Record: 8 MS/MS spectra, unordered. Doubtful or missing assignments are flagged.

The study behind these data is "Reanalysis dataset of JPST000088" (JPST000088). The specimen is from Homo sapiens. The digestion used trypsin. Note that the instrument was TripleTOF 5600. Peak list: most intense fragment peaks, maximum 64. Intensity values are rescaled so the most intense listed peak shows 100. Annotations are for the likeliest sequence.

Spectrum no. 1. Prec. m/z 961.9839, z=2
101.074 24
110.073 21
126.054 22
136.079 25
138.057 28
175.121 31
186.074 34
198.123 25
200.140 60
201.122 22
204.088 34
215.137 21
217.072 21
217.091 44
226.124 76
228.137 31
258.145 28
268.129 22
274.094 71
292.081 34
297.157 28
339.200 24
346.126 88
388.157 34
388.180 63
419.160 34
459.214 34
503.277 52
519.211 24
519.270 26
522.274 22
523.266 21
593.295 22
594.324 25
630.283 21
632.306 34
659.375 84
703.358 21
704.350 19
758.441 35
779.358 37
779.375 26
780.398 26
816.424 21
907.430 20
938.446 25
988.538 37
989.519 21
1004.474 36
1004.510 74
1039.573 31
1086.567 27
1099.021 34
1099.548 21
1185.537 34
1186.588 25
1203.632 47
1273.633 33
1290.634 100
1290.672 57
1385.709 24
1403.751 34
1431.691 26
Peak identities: -
Likeliest peptide: no peptide assigned
Precursor neutral mass: 1921.953 Da

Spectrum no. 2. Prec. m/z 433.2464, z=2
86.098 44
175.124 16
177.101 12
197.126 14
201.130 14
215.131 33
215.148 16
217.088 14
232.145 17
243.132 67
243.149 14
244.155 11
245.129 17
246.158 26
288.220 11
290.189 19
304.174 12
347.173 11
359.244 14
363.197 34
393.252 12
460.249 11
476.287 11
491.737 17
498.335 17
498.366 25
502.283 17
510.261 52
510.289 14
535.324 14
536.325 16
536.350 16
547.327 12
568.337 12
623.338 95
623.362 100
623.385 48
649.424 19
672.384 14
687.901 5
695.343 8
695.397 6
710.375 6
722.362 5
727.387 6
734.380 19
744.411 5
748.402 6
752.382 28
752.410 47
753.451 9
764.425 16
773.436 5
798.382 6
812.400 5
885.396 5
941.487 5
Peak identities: -
Likeliest peptide: no peptide assigned
Precursor neutral mass: 864.478 Da

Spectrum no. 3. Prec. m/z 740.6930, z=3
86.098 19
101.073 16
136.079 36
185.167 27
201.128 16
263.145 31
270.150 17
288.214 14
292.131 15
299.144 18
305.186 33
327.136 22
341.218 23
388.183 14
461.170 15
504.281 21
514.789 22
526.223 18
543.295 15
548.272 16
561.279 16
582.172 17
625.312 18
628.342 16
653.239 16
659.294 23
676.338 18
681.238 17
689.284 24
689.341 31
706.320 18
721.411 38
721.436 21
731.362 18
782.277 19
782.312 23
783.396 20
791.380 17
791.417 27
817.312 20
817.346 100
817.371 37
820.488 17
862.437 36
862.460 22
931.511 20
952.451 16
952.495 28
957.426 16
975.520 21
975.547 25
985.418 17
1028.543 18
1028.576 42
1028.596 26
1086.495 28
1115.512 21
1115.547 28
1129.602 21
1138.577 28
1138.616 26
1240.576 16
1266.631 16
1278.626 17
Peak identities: -
Likeliest peptide: no peptide assigned
Precursor neutral mass: 2219.057 Da

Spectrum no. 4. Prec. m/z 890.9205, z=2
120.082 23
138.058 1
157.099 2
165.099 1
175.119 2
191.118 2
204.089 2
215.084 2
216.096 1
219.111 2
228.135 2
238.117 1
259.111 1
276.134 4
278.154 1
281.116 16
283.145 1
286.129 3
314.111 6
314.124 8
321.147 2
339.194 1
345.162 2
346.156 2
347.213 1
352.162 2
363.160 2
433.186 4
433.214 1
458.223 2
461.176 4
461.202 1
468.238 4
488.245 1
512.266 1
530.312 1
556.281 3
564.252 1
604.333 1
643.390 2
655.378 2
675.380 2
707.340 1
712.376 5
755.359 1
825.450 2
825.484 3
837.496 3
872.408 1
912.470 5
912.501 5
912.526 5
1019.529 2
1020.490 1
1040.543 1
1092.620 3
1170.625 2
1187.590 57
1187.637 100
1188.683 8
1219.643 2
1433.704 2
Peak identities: y1 at 175.119 | b2 at 219.111 | b3 at 276.134 | b4 at 363.160 | b6 at 564.252 | b4-H2O at 345.162 | a2 at 191.118 | immonium F at 120.082
Likeliest peptide: FAGSNSHAM[Oxidation]C[Carbamidomethyl]ILMGLR
Confidence: 20%
Also possible: FAGSNSHAMC[Carbamidomethyl]ILM[Oxidation]GLR (10%); anything else (70%)
Precursor neutral mass: 1779.826 Da

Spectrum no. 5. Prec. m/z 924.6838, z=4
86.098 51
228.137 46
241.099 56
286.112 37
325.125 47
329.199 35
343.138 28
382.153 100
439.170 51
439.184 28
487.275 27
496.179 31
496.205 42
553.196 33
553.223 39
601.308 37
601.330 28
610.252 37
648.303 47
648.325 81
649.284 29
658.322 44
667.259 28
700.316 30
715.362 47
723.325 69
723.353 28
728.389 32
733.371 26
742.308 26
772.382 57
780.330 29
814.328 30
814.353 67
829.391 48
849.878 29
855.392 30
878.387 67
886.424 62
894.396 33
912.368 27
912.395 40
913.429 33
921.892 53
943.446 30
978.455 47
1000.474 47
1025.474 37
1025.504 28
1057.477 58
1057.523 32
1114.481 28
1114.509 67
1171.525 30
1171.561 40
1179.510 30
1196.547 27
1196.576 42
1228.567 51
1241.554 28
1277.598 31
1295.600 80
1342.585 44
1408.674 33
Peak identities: -
Likeliest peptide: unassigned
Precursor neutral mass: 3694.706 Da

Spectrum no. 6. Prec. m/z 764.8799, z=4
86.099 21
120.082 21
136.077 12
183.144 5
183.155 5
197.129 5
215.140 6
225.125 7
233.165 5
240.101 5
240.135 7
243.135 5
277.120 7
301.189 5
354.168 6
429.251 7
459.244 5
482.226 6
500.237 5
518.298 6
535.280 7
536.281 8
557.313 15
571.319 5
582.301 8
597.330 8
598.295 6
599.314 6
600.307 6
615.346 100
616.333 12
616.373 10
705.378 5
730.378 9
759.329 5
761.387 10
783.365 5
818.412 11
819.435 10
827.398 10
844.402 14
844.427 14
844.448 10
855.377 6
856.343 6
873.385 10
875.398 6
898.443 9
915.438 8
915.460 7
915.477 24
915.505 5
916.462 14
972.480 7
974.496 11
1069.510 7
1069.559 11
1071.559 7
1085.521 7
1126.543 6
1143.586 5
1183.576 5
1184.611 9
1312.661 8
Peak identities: -
Likeliest peptide: no reliable match
Precursor neutral mass: 3055.490 Da

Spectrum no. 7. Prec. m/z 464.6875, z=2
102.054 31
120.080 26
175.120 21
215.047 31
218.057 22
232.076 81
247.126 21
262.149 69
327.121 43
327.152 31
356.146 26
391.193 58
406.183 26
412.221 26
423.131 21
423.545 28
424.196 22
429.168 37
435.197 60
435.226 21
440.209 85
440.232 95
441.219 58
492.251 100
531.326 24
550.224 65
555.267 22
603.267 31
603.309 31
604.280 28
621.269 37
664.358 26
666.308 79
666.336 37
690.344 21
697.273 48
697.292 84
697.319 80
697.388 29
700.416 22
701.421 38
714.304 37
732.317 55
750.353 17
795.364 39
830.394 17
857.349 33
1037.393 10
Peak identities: y4 at 435.197 | y5 at 550.224 | y6 at 697.292 | y7^2 at 429.168 | b2 at 232.076 | immonium F at 120.080
Likeliest peptide: AC[Carbamidomethyl]FDC[Carbamidomethyl]GAK
Confidence: 80%
Also possible: anything else (20%)
Precursor neutral mass: 927.360 Da

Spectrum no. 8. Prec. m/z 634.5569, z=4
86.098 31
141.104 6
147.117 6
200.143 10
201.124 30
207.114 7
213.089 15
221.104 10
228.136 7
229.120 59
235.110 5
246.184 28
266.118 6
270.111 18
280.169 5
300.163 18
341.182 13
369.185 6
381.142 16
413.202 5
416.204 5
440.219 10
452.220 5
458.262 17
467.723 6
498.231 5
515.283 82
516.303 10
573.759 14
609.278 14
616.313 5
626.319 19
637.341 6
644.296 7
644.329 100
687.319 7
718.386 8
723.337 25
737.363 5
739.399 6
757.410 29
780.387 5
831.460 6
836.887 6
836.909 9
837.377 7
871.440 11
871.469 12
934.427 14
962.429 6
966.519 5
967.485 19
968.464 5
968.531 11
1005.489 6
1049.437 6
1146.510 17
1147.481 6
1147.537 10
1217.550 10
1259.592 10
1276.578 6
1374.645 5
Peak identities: y8 at 934.427 | y10 at 1147.537 | y11 at 1276.578 | b9 at 1146.510 | b9^2 at 573.759 | b10 at 1259.592
Likeliest peptide: MDMEEIIQRIENVVLDANC[Carbamidomethyl]SR
Confidence: 40%
Also possible: anything else (60%)
Precursor neutral mass: 2534.198 Da